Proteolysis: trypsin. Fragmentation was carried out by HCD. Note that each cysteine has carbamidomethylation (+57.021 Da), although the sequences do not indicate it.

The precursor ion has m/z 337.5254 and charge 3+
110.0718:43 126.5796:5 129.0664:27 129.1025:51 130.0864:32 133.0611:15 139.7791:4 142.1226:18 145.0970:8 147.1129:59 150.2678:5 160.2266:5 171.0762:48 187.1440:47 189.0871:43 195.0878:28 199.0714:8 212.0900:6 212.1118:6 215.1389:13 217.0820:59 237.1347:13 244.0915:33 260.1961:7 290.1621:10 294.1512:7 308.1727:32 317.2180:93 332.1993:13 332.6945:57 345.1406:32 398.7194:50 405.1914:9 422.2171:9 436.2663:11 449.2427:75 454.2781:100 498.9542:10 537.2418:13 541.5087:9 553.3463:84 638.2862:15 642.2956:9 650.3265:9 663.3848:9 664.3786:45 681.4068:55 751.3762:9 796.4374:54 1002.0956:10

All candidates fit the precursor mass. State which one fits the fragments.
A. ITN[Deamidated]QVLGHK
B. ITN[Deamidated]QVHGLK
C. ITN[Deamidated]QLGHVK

Answer: B, ITN[Deamidated]QVHGLK. Matched fragment ions of the b and y series: 8 for A, 11 for B and 7 for C.

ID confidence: confident
Matched peaks: 147.11 y1 +K, 260.20 y2 +L, 317.22 y3 +G, 454.28 y4 +H, 553.35 y5 +V, 681.41 y6 +Q, 796.44 y7 +N[Deamidated], 398.72 y7++, 449.24 y8++ +T, 215.14 b2 +IT, 751.38 b7, 129.10 y1-H2O, 130.09 y1-NH3, 436.27 y4-H2O, 664.38 y6-NH3, 332.69 y6-NH3++, 187.14 a2, 189.09 int(TN[Deamidated]-CO), 195.09 int(HG), 199.07 int(TN[Deamidated]-H2O), 217.08 int(TN[Deamidated]), 237.13 int(VH), 244.09 int(N[Deamidated]Q), 308.17 int(HGL), 345.14 int(TN[Deamidated]Q), 422.22 int(QVHG), 110.07 H immonium